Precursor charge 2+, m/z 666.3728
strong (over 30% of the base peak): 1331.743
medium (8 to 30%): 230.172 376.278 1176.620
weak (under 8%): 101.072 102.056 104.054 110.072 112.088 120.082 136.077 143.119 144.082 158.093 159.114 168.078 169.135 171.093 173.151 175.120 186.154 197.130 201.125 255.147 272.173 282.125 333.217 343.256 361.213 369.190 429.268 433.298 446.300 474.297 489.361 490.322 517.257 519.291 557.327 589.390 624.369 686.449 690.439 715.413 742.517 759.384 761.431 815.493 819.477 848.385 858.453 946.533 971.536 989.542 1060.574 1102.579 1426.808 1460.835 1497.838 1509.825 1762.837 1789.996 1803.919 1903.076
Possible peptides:
* [TMT6plex]-MIVIEMNPR - near certain, 99%
PTMs: a TMT 6/10/11-plex tag on the N-terminus; Molecular formula: C55[13C]4H103N14[15N]O15S2; Calculated monoisotopic mass: 1330.7304 Da; Mass error: +0.5 ppm; Explained intensity: 62%; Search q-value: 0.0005; Protein match: Carbamoyl phosphate synthase large chain (carB2, Q0K8Y0); Precursor neutral mass: 1330.731 Da; Order not fixed by the main ion series: none
Annotation: Imm-E 102.056, Imm-M 104.054, Imm-R-NH3 112.088, y1-NH3 158.093, y1 175.120, intact tag 230.172, y2-NH3 255.147, y2 272.173, a1 333.217, b1 361.213, y3-NH3 369.190, a2 446.300, b2 474.297, y4 517.257, b4 686.449, y6 759.384, b5 815.493, y7 858.453, b6 946.533, y8 971.536, b7 1060.574, precursor 1331.743

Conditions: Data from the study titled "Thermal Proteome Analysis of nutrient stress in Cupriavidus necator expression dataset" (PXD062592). The biological material was derived from Cupriavidus necator H16. Experimental condition: strain: H16; material: cells. Enzymatic digestion was performed using trypsin. What were the spectra measured on? Q Exactive. Peaks come from MaxQuant's processed lists, in which most multiply charged fragments are given as 1+.